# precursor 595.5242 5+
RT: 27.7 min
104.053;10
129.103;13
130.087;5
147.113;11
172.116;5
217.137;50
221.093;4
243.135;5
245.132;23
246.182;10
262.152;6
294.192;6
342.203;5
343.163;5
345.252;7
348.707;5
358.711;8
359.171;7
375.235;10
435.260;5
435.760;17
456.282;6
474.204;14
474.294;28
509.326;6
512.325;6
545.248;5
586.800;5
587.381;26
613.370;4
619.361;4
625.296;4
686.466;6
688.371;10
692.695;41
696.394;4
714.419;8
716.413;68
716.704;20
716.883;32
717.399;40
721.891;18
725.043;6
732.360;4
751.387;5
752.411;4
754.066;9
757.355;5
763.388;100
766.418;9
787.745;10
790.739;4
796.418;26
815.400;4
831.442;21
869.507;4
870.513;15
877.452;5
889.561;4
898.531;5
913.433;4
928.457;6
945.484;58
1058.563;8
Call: LREITTIYRNDGVAMRADPDVIEVVK, firm
Mods: none
Calculated monoisotopic mass: 2972.5753 Da
Mass error: +3.1 ppm
Bonds covered: 14 of 25
From protein: Methyl-coenzyme M reductase subunit gamma (mcrG, Q6LWZ6)
Taxon: Methanococcus maripaludis
Observed mass: 2972.585 Da
Order taken from the database: L1-I4, I7-D11, A14-D18
Assigned peaks: 147.113 y1 | 246.182 y2 | 345.252 y3 | 474.294 y4 | 587.381 y5 | 294.192 y5^2+ | 898.531 y8 | 721.891 y13^2+ | 754.066 y20^3+ | 787.745 y21^3+ | 512.325 b4 | 613.370 b5 | 714.419 b6 | 688.371 b11^2+ | 716.883 b12^2+ | 766.418 b13^2+ | 692.695 b18^3+ | 725.043 b19^3+ | 763.388 b20^3+ | 796.418 b21^3+ | 129.103 y1-18 | 130.087 y1-17 | 456.282 y4-18 | 348.707 b6-18^2+ | 243.135 int EI | 342.203 int VIE | 343.163 int DGVA | 104.053 immonium M
Further peaks fit a co-eluting peptide: MLNDPMIISR [z=2] - 245.132 b2 | 262.152 y2 | 375.235 y3 | 474.204 b4 | 619.361 y5 | 716.413 y6 | 831.442 y7 | 945.484 y8 | 1058.563 y9

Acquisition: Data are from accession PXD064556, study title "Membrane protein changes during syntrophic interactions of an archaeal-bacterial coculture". Species in the dataset: Nitratidesulfovibrio vulgaris str. Hildenborough and Methanococcus maripaludis S2. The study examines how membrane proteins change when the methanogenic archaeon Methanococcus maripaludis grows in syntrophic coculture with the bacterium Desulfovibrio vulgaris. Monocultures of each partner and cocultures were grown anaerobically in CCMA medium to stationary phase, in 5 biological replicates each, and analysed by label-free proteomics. Sample conditions: treatment: monoculture; material: whole cells; medium: CCMA medium, anaerobic, 37 °C; time: stationary phase. Proteins were digested with trypsin. MS2 spectra: HCD, acquired on Orbitrap Exploris 480.